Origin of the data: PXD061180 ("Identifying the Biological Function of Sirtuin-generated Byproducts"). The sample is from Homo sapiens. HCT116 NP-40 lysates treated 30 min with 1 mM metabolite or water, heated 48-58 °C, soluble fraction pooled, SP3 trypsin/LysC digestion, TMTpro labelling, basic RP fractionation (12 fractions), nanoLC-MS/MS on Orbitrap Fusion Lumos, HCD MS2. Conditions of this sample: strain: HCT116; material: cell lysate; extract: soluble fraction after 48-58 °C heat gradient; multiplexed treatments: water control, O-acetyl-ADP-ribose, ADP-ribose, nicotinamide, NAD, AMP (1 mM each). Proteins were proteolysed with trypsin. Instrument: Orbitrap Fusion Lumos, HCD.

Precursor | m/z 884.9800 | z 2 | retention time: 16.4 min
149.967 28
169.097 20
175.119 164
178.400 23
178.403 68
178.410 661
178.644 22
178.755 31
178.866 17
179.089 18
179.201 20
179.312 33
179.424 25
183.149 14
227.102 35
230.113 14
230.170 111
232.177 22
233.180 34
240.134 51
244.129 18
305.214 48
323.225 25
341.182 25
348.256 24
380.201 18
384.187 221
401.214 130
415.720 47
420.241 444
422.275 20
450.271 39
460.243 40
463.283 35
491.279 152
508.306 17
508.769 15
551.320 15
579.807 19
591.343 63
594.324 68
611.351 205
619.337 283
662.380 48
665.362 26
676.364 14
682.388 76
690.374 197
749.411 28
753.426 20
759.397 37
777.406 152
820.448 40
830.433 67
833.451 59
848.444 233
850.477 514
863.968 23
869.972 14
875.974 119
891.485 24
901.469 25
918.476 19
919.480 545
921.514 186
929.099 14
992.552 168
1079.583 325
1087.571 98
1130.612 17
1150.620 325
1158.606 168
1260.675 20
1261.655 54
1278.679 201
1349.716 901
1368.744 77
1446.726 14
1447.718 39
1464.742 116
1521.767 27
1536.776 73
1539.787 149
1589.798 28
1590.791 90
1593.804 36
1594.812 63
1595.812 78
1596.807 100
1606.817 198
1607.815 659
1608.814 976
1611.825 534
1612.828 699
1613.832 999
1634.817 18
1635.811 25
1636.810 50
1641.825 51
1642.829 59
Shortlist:
- (tmtpro)-DAQASAAPAAPLPER (confidence 99%)
Modifications: a TMTpro tag on the N-terminus
Calculated monoisotopic mass: 1767.9440 Da
Explained intensity: 51%
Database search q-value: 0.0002
Protein match: Equilibrative nucleoside transporter 1 (SLC29A1, Q99808)
Stretches of unproven order: P11-L12, P13-E14
Matched peaks: 1349.716: y14+, 919.480: b7+, 850.477: y8+, 420.241: b1+, 1079.583: y11+, 1150.620: y12+, 619.337: b3+, 848.444: b6+, 384.187: y3-NH3+, 611.351: y5+, 1278.679: y13+, 690.374: b4+, 921.514: y9+, 992.552: y10+, 1158.606: b10+, 175.119: y1+, 491.279: b2+, 777.406: b5+, 401.214: y3+, 875.974: parent-H2O++, 1087.571: b9+, 1368.744: b12+, 682.388: y6+, 594.324: y5-NH3+, 830.433: b6-H2O+, 591.343: a3+, 833.451: y8-NH3+, 1261.655: y13-NH3+, 240.134: AAP internal, 305.214: intact tag, 662.380: a4+, 820.448: a6+, 450.271: PAAPL internal, 759.397: b5-H2O+, 463.283: a2+, 227.102: PE internal, 749.411: a5+, 665.362: y6-NH3+, 901.469: b7-H2O+, 891.485: a7+, 169.097: AP internal, 1260.675: y13-H2O+, 753.426: y7+, 1130.612: a10+, 230.113: ASA internal